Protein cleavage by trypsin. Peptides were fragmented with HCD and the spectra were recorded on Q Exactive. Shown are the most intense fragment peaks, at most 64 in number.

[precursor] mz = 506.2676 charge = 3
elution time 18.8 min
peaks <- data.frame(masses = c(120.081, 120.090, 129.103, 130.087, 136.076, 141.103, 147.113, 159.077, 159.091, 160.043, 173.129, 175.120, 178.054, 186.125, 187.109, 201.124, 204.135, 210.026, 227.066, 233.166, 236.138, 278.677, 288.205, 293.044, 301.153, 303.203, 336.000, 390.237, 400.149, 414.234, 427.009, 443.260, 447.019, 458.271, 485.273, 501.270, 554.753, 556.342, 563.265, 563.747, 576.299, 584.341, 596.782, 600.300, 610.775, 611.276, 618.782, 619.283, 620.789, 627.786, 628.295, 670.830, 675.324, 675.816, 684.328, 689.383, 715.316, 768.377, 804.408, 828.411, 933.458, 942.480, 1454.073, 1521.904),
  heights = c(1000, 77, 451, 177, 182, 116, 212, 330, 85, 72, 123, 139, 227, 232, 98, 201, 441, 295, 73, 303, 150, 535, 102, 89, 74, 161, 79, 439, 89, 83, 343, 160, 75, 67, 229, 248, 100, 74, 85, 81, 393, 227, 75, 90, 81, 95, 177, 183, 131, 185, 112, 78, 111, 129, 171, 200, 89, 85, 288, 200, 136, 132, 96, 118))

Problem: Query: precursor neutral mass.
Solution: In daltons, 1515.781, from (m/z − 1.00728) × 3.

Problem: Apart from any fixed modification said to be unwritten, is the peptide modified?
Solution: Yes, modified as follows: carbamidomethylation on E10.

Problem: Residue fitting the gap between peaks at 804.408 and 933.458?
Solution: The gap equals 129.050 and corresponds to glutamate (E), which has a residue mass of 129.043.

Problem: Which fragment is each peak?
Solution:
ion	m/z
y1	147.113
y2	204.135
y3	303.203
y4	390.237
y5	576.299
y6	689.383
y7	804.408
y8	933.458
b4	414.234
b5	485.273
b6	584.341
b8	828.411
y1-H2O	129.103
y1-NH3	130.087
y2-H2O	186.125
y2-NH3	187.109
b3-H2O^2	141.103
internal GKD	301.153

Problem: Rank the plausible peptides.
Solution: LGKDAVEDLE(+57.02)SVGK
Est. probability: 90%

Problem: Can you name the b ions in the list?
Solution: b4, b5, b6 and b8.

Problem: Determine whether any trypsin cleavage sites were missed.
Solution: The count is 1, after K3.

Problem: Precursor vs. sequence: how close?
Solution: Against the calculated m/z of 506.2666, the error is +1.9 ppm.

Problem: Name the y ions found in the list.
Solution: y1, y2, y3, y4, y5, y6, y7 and y8.